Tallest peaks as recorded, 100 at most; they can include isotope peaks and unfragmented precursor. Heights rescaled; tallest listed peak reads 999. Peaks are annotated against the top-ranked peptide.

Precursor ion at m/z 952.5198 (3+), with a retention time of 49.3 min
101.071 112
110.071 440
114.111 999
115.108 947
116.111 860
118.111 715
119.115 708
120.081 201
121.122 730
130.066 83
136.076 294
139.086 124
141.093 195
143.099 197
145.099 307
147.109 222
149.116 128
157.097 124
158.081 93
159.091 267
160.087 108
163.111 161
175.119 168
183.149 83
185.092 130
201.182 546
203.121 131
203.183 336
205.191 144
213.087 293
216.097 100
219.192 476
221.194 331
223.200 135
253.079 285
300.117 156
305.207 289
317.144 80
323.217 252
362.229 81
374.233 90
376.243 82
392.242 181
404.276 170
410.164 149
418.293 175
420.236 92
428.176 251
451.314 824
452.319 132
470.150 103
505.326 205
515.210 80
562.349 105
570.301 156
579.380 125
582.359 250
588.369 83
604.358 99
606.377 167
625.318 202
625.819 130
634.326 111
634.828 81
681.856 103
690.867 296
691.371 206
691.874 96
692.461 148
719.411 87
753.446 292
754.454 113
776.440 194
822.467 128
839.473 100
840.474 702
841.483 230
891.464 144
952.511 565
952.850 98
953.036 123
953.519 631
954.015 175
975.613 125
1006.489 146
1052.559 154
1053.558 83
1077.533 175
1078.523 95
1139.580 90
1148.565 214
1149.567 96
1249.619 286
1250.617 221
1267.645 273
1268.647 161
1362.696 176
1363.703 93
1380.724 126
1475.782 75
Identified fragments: 451.314 is y1+ +K[iTRAQ8plex]; 582.359 is y2+ +M; 719.411 is y3+ +H; 776.440 is y4+ +G; 891.464 is y5+ +D; 1006.489 is y6+ +D; 1077.533 is y7+ +A; 1148.565 is y8+ +A; 1249.619 is y9+ +T; 625.318 is y9++; 1362.696 is y10+ +L; 681.856 is y10++; 1475.782 is y11+ +L; 392.242 is b1+ +[iTRAQ8plex]-S; 505.326 is b2+ +I; 606.377 is b3+ +T; 753.446 is b4+ +F; 840.474 is b5+ +S; 1052.559 is b7+ +PD; 1139.580 is b8+ +S; 1267.645 is b9+ +Q; 1380.724 is b10+ +L; 588.369 is b3-H2O+; 822.467 is b5-H2O+; 952.511 is prec+++; 300.117 is internal SPD; 428.176 is internal PDSQ; 101.071 is imm(Q); 110.071 is imm(H); 114.111 is reporter ion; 115.108 is reporter ion; 116.111 is reporter ion; 118.111 is reporter ion; 119.115 is reporter ion; 121.122 is reporter ion; 452.319 is y1+ isotope; 625.819 is y9++ isotope; 754.454 is b4+ isotope; 841.483 is b5+ isotope; 952.850 is prec+++ isotope; 1053.558 is b7+ isotope; 1149.567 is y8+ isotope; 1250.617 is y9+ isotope; 1268.647 is b9+ isotope; 1363.703 is y10+ isotope
Proposed sequence: [iTRAQ8plex]-SITFSPDSQLLLTAADDGHMK[iTRAQ8plex]
Estimated confidence: 0.90
Modifications: an iTRAQ 8-plex tag on the N-terminus and an iTRAQ 8-plex tag on K21
Chemical formula: C111[13C]14H203N31[15N]2O40S
Theoretical neutral mass: 2854.4996 Da
Matched intensity: 57%
Backbone bonds with an ion: 19 of 20
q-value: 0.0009
Measured neutral mass: 2854.538 Da
Residues the ladder does not order: P6-D7

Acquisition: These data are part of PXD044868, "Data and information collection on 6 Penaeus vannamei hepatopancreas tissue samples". Sample origin: Penaeus vannamei. Experimental condition: material: hepatopancreas; treatment: white spot syndrome virus infection; time: 12 h post infection. The proteins were cleaved with trypsin. MS used: Q Exactive HF.